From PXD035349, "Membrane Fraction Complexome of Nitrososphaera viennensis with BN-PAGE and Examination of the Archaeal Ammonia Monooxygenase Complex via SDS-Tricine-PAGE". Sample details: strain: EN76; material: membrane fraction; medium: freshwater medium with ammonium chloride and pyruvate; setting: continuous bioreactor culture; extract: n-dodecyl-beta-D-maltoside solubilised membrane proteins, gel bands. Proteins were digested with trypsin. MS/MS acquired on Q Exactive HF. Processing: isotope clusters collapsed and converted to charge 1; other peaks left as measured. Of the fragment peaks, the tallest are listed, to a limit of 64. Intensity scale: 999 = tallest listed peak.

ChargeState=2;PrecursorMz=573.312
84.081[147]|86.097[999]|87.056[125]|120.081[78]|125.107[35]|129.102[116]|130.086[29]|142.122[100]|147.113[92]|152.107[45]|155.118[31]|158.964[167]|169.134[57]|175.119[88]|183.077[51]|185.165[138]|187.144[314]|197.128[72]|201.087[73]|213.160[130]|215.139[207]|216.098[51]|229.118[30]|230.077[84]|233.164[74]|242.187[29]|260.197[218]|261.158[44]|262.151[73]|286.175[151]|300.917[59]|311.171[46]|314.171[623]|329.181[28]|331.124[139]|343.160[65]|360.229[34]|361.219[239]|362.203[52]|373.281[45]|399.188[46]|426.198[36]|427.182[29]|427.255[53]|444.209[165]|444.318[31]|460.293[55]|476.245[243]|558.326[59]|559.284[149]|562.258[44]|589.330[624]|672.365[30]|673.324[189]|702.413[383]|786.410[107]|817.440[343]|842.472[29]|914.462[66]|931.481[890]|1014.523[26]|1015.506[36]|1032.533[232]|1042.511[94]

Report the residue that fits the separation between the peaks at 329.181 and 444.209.
The observed gap, 115.028, agrees with the residue mass of aspartate (D), 115.027.

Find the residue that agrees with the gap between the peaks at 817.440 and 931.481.
The residue mass of asparagine (N) is 114.043, which matches the gap of 114.041.

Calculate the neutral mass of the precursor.
1144.609 Da = 2 × (m/z − 1.00728).

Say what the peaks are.
86.097: immonium L/I | 87.056: immonium N | 175.119: y1 | 187.144: a2 | 197.128: b2-H2O | 215.139: b2 | 216.098: internal-TN | 229.118: internal-DI | 230.077: internal-ND | 262.151: y2 | 311.171: b3-H2O | 329.181: b3 | 331.124: internal-TND | 343.160: internal-NDI | 361.219: y3 | 426.198: b4-H2O | 427.182: b4-NH3 | 444.209: b4 | 476.245: y4 | 589.330: y5 | 702.413: y6 | 817.440: y7 | 914.462: y8-NH3 | 931.481: y8 | 1014.523: y9-H2O | 1015.506: y9-NH3 | 1032.533: y9

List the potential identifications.
LTNDILDVSR (99%)

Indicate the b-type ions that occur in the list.
b2, b3 and b4.

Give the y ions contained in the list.
y1, y2, y3, y4, y5, y6, y7, y8 and y9.

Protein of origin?
histidine kinase (NVIE_001040, A0A060HFY7), residues 419 to 428.

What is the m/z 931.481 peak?
Peak m/z 931.481 -> y8: the last 8 residues (NDILDVSR), charge 1+.